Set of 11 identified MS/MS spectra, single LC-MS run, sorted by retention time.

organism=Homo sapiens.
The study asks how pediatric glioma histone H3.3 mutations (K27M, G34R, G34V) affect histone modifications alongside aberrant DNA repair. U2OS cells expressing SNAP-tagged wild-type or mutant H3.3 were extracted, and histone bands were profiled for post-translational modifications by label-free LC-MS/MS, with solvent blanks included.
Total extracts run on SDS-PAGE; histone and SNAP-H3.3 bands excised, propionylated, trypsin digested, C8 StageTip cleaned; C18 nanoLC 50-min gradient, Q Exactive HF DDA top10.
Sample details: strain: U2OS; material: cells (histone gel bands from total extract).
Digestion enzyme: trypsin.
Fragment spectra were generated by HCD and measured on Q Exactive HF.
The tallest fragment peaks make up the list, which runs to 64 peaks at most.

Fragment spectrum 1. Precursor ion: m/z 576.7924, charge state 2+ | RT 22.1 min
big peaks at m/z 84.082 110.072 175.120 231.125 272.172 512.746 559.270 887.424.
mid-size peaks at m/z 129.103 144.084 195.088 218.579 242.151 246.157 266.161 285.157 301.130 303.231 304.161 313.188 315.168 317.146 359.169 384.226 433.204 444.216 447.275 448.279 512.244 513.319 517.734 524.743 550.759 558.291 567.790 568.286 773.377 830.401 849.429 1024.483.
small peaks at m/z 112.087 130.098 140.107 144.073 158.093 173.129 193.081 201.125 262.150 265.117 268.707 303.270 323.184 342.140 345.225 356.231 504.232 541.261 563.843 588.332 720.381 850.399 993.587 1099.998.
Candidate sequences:
1. KHGGPKDEER 0.99
Precursor error: +1.7 ppm
Cleavages seen: 7 of 9
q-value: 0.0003
Peak annotations:
  512.746 y9^2+
  887.424 y8
  175.120 y1
  110.072 imm(H)
  84.082 imm(K-NH3)
  304.161 y2
  830.401 y7
  266.161 b2
  567.790 parent-H2O^2+
  433.204 y3
  1024.483 y9
  444.216 y8^2+
  849.429 b8
  773.377 y6
  195.088 internal HG
  112.087 imm(R-NH3)
  720.381 b7
  158.093 y1-NH3
  323.184 b3
  504.232 y9-NH3^2+
  588.332 b6-NH3

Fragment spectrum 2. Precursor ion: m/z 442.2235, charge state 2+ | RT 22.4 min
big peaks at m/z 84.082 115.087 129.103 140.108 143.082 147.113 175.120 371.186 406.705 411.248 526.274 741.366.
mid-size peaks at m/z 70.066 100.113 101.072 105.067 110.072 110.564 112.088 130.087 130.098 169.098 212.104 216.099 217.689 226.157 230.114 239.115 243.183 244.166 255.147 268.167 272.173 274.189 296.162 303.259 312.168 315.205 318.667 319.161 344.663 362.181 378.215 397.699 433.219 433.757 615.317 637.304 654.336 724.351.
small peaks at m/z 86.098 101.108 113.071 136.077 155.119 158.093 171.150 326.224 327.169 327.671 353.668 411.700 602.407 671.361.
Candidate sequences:
1. AASQDHVR 0.99
Precursor error: +1.9 ppm
Cleavages seen: 7 of 7
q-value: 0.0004
Peak annotations:
  115.087 a2
  371.186 y6^2+
  143.082 b2
  526.274 y4
  175.120 y1
  741.366 y6
  411.248 y3
  406.705 y7^2+
  654.336 y5
  362.181 y6-H2O^2+
  274.189 y2
  397.699 y7-H2O^2+
  433.219 parent-H2O^2+
  112.088 imm(R-NH3)
  230.114 b3
  101.072 imm(Q)
  319.161 y5-NH3^2+
  216.099 internal SQ
  318.667 y5-H2O^2+
  212.104 b3-H2O
  637.304 y5-NH3
  110.072 imm(H)
  327.671 y5^2+
  158.093 y1-NH3

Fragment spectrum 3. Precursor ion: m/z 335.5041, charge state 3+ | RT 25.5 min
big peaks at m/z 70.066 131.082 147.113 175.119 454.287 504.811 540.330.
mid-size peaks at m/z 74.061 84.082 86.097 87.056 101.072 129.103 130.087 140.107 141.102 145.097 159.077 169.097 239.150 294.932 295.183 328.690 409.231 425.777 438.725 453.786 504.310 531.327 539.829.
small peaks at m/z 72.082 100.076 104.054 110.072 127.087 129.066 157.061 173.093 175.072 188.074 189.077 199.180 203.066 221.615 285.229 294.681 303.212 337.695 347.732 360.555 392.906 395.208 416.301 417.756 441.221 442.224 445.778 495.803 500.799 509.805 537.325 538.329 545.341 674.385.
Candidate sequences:
1. GASDEEIKR 0.90
Precursor error: -2.9 ppm
Cleavages seen: 7 of 8
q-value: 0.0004
Peak annotations:
  175.119 y1
  101.072 a2
  86.097 imm(L/I)
  84.082 imm(K-NH3)
  438.725 y7^2+
  328.690 y5-H2O^2+
  674.385 y5
  129.066 b2
  545.341 y4
  395.208 y6^2+
  416.301 y3
  337.695 y5^2+
  303.212 y2

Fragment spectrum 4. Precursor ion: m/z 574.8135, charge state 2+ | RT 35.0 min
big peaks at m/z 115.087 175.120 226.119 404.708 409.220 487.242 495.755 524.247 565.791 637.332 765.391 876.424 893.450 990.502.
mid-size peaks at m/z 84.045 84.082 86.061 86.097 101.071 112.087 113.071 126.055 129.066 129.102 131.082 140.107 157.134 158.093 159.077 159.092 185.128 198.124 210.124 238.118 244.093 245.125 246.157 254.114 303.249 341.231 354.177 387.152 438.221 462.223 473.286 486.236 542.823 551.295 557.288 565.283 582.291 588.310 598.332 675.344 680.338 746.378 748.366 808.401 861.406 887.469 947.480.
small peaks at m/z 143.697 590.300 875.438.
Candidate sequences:
1. ALRQEFAASR 0.90
Precursor error: +2.3 ppm
Cleavages seen: 6 of 9
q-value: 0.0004
Peak annotations:
  175.120 y1
  157.134 a2
  808.401 y7
  86.097 imm(L/I)
  158.093 y1-NH3
  551.295 y5
  101.071 imm(Q)
  112.087 imm(R-NH3)
  887.469 b8
  947.480 y8-NH3
  84.045 imm(E-H2O)
  245.125 y2-NH3
  598.332 b5
  680.338 y6
  341.231 b3
  185.128 b2

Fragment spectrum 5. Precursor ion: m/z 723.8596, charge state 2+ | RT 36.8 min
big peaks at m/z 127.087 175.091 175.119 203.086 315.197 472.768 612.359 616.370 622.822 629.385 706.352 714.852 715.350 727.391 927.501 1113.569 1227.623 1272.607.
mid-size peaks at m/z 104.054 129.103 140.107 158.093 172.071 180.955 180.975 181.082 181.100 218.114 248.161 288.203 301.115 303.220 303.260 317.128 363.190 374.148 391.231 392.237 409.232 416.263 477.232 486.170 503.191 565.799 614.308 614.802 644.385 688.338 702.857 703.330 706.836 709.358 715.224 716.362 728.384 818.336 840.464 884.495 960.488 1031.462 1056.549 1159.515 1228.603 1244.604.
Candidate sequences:
1. AMNGESLDGRQIR 0.99
Precursor error: +0.1 ppm
Cleavages seen: 9 of 12
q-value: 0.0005
Peak annotations:
  629.385 y5
  175.119 y1
  715.350 parent-NH3^2+
  472.768 y8^2+
  175.091 a2
  927.501 y8-NH3
  714.852 parent-H2O^2+
  203.086 b2
  727.391 y6-NH3
  612.359 y5-NH3
  1227.623 y11-NH3
  622.822 y11^2+
  1113.569 y10-NH3
  1272.607 b12
  818.336 b8
  416.263 y3
  840.464 y7-NH3
  1244.604 a12
  614.308 y11-NH3^2+
  688.338 y12^2+
  1056.549 y9-NH3
  172.071 internal NG
  301.115 internal NGE
  288.203 y2
  317.128 b3
  1159.515 b11
  158.093 y1-NH3
  503.191 b5
  1031.462 b10
  374.148 b4
  486.170 b5-NH3
  565.799 y10^2+
  104.054 imm(M)

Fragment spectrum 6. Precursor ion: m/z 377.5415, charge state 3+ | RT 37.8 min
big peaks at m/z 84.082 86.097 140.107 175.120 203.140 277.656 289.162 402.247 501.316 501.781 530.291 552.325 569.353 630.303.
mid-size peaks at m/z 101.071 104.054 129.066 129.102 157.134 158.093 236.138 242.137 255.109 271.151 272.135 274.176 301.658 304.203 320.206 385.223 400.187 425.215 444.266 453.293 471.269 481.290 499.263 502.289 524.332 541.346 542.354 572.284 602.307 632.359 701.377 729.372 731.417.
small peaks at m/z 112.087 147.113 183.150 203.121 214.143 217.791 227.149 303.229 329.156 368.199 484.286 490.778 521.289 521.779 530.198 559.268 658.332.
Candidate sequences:
1. AGDRVMVLNR 0.99
Precursor error: +0.1 ppm
Cleavages seen: 9 of 9
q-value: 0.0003
Peak annotations:
  530.291 y9^2+
  402.247 y3
  501.316 y4
  175.120 y1
  630.303 b6
  86.097 imm(L/I)
  289.162 y2
  501.781 y8^2+
  444.266 y7^2+
  499.263 b5
  272.135 y2-NH3
  271.151 y2-H2O
  104.054 imm(M)
  602.307 a6
  632.359 y5
  471.269 a5
  101.071 a2
  129.066 b2
  731.417 y6
  158.093 y1-NH3
  729.372 b7
  385.223 y3-NH3
  701.377 a7
  112.087 imm(R-NH3)
  329.156 internal GDR
  521.289 y9-H2O^2+
  521.779 y9-NH3^2+
  484.286 y4-NH3

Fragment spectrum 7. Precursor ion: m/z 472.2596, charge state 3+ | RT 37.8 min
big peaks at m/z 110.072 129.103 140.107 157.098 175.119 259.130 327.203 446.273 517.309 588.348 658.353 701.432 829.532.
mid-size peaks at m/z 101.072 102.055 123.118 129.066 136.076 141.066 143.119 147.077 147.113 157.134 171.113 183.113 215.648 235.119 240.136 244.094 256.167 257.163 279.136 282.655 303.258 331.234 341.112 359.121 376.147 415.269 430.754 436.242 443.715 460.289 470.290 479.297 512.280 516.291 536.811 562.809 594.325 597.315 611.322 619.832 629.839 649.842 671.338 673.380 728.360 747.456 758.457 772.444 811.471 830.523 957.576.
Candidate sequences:
1. VGADDQKIAAGTLR 0.99
Precursor error: -0.4 ppm
Cleavages seen: 11 of 13
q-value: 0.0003
Peak annotations:
  588.348 y6
  658.353 y13^2+
  701.432 y7
  129.103 a2
  175.119 y1
  517.309 y5
  157.098 b2
  829.532 y8
  446.273 y4
  359.121 internal DDQ
  594.325 y11^2+
  244.094 internal DQ
  129.066 internal GA
  629.839 y12^2+
  101.072 imm(Q)
  649.842 y13-NH3^2+
  256.167 internal IAA
  479.297 y9^2+
  470.290 y9-H2O^2+
  536.811 y10^2+
  257.163 internal QK
  415.269 y8^2+

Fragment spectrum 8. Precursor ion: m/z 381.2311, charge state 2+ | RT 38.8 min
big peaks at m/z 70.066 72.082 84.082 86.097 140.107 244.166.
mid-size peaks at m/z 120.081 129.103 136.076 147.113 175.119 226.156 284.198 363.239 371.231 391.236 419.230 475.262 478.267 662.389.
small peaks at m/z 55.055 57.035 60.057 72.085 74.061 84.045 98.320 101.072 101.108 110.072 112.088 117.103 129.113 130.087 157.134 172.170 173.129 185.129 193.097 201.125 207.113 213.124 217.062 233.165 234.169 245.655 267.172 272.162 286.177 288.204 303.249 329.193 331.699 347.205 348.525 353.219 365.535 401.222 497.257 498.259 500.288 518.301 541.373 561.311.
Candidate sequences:
1. VIASFPK 0.98
Precursor error: -0.9 ppm
Cleavages seen: 5 of 6
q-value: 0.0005
Peak annotations:
  72.082 imm(V)
  244.166 y2
  84.082 imm(K-NH3)
  86.097 imm(L/I)
  70.066 imm(P)
  478.267 y4
  129.103 y1-H2O
  284.198 b3
  662.389 y6
  120.081 imm(F)
  147.113 y1
  226.156 y2-H2O
  371.231 b4
  391.236 y3
  419.230 internal IASF
  157.134 internal IA-CO
  353.219 b4-H2O
  130.087 y1-NH3
  331.699 y6^2+
  500.288 b5-H2O
  272.162 internal IAS
  185.129 internal IA
  101.108 imm(K)
  518.301 b5

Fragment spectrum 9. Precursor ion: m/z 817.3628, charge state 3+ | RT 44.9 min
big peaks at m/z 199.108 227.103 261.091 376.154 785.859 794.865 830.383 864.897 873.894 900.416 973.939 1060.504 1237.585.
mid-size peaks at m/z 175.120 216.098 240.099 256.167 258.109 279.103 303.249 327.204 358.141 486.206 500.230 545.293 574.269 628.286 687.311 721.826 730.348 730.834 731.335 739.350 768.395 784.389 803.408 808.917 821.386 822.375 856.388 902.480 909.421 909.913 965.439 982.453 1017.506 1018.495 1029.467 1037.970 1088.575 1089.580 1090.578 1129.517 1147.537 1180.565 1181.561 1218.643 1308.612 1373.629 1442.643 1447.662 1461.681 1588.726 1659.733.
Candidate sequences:
1. TNFHQRFESPESQASAEQPEM 0.99
Precursor error: +2.5 ppm
Cleavages seen: 15 of 20
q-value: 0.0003
Peak annotations:
  376.154 y3
  227.103 internal PE
  199.108 internal PE-CO
  830.383 b14^2+
  973.939 b17^2+
  864.897 b15-H2O^2+
  261.091 y2-H2O
  1060.504 b8
  794.865 b13^2+
  785.859 b13-H2O^2+
  873.894 b15^2+
  900.416 b16-H2O^2+
  1147.537 b9
  1037.970 b18^2+
  1373.629 b11
  687.311 b11^2+
  1129.517 b9-H2O
  279.103 y2
  216.098 b2
  358.141 y3-H2O
  731.335 b12^2+ M+1
  909.421 b16^2+
  1029.467 b18-NH3^2+
  240.099 internal EQ-H2O
  730.834 b12^2+
  1588.726 b13
  721.826 b12-H2O^2+
  500.230 b4
  258.109 internal EQ
  486.206 y4-H2O
  821.386 b14-H2O^2+
  784.389 b6
  574.269 b9^2+
  628.286 b5
  1442.643 b12-H2O

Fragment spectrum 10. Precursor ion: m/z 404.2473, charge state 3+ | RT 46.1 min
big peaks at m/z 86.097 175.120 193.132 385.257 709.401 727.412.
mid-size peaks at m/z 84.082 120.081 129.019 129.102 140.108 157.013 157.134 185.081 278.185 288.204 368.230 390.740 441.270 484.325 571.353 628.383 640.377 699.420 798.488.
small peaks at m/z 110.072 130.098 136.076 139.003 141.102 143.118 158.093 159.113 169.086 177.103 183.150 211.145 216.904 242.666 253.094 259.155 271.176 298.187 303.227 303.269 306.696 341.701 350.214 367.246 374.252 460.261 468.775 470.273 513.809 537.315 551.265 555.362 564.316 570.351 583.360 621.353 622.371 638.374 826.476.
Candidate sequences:
1. ALRELGSVPLR 0.99
Precursor error: +0.6 ppm
Cleavages seen: 9 of 10
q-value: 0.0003
Peak annotations:
  385.257 y3
  727.412 b7
  175.120 y1
  709.401 b7-H2O
  86.097 imm(L/I)
  193.132 y3^2+
  288.204 y2
  699.420 a7
  640.377 b6
  628.383 y6
  484.325 y4
  798.488 a8
  157.134 a2
  368.230 y3-NH3
  571.353 y5
  470.273 b4
  513.809 y9^2+
  183.150 internal PL-CO
  583.360 b5
  570.351 y10^2+
  367.246 y3-H2O
  211.145 internal PL
  622.371 b6-H2O
  826.476 b8
  271.176 y2-NH3
  158.093 y1-NH3
  555.362 a5
  242.666 y4^2+

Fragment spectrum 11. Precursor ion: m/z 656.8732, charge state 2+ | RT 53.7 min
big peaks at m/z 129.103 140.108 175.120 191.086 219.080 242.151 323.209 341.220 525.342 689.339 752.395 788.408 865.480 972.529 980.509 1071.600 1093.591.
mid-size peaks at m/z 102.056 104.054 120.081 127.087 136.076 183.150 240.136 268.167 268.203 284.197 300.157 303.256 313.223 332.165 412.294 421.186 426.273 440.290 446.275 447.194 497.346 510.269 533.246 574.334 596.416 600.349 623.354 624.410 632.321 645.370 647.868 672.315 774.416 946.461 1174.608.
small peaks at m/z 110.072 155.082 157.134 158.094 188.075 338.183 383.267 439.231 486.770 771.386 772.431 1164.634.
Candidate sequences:
1. LQALVVM[Oxidation]AAQPR 0.90
Precursor error: -1.1 ppm
Cleavages seen: 5 of 11
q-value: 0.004
Peak annotations:
  689.339 y6
  788.408 y7
  1071.600 y10
  525.342 b5
  175.120 y1
  242.151 b2
  284.197 internal ALV
  426.273 b4
  497.346 a5
  104.054 imm(M)
  624.410 b6
  672.315 y6-NH3
  647.868 parent-H2O^2+
  596.416 a6
  158.094 y1-NH3
  383.267 internal ALVV
  771.386 y7-NH3
Likely interfering peptide: M[Oxidation]ALDIEIATYR/2 at m/z 656.34, with b2 219.080, b3 332.165, y2 338.183, y3 439.231, b4 447.194, y4 510.269, y5 623.354, y6 752.395, y7 865.480, y8 980.509, y9 1093.591, y10 1164.634